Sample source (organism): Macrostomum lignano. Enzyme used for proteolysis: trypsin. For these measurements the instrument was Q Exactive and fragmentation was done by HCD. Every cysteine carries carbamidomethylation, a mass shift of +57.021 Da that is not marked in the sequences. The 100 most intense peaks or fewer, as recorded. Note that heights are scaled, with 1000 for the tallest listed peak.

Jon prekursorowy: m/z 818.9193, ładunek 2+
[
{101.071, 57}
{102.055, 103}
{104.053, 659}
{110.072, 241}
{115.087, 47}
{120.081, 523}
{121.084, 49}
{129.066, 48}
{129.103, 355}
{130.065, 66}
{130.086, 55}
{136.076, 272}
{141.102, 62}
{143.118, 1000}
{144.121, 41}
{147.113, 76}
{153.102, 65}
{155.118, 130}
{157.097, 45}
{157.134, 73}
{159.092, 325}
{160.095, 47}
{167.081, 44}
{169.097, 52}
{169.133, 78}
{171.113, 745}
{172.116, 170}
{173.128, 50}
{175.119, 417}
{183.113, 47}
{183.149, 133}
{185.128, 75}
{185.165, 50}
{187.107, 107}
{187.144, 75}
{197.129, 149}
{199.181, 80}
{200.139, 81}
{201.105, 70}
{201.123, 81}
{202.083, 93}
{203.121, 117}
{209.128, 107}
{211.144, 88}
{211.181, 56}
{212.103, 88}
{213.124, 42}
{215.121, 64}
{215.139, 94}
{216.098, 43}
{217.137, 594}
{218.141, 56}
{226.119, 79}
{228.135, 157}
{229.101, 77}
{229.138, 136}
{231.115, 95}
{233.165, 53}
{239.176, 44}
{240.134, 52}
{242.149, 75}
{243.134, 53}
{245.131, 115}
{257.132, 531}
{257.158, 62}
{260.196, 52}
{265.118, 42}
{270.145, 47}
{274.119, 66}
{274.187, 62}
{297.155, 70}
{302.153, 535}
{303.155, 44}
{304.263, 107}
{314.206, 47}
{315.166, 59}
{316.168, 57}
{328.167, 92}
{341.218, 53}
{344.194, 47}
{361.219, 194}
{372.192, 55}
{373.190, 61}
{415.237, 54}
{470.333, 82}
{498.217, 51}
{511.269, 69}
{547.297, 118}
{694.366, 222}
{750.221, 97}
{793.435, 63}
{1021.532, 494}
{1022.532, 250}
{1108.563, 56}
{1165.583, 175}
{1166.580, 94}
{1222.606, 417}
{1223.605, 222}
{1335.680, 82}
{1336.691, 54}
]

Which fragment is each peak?
imm M (104.053), imm F (120.081), imm F 13C (121.084), a2 (143.118), a2 13C (144.121), b2-H2O (153.102), imm W (159.092), imm W 13C (160.095), internal-SV-H2O (169.097), b2 (171.113), b2 13C (172.116), y1 (175.119), internal-SV (187.107), internal-PM-CO (201.105), internal-GGS (202.083), internal-VM-CO (203.121), internal-ML-CO (217.137), internal-ML-CO 13C (218.141), internal-LGG (228.135), internal-PM (229.101), internal-VM (231.115), internal-ML (245.131), y2-NH3 (257.158), internal-WS (274.119), y2 (274.187), b3 (302.153), b3 13C (303.155), internal-LGGS (315.166), internal-PMV (328.167), y3-NH3 (344.194), y3 (361.219), internal-WSV (373.190), b4 (415.237), y8(2+) (511.269), y4 (547.297), y5 (694.366), y6 (793.435), y8 (1021.532), y8 13C (1022.532), y9 (1108.563), y10 (1165.583), y10 13C (1166.580), y11 (1222.606), y11 13C (1223.605), y12 (1335.680), y12 13C (1336.691)

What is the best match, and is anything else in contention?
#1 AVMLGGSPMVFWSVR (confident)